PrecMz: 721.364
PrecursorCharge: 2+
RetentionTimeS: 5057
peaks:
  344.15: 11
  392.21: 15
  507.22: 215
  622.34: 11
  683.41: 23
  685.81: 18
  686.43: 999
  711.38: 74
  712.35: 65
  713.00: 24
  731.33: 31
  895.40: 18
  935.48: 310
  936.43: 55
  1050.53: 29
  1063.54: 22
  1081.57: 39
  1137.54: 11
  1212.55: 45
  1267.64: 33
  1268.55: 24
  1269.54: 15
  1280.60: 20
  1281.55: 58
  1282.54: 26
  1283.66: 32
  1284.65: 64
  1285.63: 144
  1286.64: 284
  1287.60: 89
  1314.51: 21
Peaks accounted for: 344.15: y2-NH3, 392.21: b1, 507.22: b2, 683.41: a4, 711.38: b4, 731.33: y5, 895.40: b6, 935.48: y7, 936.43: y7 13C, 1050.53: y8, 1063.54: b7-H2O, 1081.57: b7, 1267.64: b8, 1268.55: b8 13C
Leading candidate: (tmtpro)-SDGFPSWWR
Estimated confidence: 0.99
Modifications: a TMTpro tag on the N-terminus | Molecular formula: C62[13C]7H93N15[15N]2O17 | Monoisotopic mass: 1440.7111 Da | Bonds covered: 6 of 8 | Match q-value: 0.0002 | Protein: Putative serine protease (KY5_1493, A0A291Q463) | Protein positions: 349-357 | Taxon: Streptomyces formicae | Measured neutral mass: 1440.713 Da | Order not shown by the fragments: G3-F4, P5-S6

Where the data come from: The sample comes from Streptomyces formicae. Experimental condition: material: whole-cell biomass; medium: SFM agar; time: 5 days growth. The protease used was trypsin. Fragment spectra were generated by CID and measured on Orbitrap Eclipse. Expect fragment mass errors of up to 0.5 m/z.